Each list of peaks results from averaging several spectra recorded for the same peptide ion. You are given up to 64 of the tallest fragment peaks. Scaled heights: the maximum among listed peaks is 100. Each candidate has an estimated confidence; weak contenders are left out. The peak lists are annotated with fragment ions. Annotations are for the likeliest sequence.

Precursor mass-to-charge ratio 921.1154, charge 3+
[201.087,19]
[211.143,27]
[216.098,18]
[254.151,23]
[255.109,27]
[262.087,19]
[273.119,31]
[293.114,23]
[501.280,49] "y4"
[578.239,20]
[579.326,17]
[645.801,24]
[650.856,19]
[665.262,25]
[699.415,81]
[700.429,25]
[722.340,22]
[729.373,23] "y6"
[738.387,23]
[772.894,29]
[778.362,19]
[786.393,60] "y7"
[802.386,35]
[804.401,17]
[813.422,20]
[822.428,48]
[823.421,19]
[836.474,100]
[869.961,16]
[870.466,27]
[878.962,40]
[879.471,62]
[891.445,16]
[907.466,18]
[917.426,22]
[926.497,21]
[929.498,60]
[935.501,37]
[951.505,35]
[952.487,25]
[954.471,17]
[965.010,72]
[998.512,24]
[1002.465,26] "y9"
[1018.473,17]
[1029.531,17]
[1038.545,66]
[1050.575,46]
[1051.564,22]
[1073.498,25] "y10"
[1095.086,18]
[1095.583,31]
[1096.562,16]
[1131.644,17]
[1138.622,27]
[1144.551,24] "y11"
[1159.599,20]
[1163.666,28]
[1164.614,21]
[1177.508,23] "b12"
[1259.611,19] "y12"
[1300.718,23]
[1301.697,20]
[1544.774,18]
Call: NMITGAAQMD[Oxidation]GAILVV[Oxidation]AATDGPMPQTR [90%]
Modifications: oxidation on D10 and oxidation on V16
Molecular formula: C114H193N33O40S3
Share of listed intensity explained: 13%
Backbone bonds with an ion: 8 of 26

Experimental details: Sample organism: Escherichia coli. Note that fragmentation was by HCD.